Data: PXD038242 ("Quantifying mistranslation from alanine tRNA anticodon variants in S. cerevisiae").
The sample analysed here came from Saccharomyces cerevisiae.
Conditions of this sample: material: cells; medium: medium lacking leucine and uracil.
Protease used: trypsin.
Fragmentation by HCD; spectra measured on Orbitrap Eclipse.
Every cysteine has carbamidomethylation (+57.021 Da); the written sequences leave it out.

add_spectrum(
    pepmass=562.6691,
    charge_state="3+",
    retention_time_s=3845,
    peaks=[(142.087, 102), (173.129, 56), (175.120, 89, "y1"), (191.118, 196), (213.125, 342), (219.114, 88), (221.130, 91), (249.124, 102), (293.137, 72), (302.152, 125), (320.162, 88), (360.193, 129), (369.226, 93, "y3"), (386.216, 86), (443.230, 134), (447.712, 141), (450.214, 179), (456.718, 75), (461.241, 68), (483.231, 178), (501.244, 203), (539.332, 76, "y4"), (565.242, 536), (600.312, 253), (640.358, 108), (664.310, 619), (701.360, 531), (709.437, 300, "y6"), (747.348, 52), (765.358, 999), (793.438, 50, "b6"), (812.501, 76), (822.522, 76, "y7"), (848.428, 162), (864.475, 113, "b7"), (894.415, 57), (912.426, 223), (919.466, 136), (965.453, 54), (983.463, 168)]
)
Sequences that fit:
#1 HPQLFK(+42.01)AIGIK(+42.01)PPR (prob. 30%)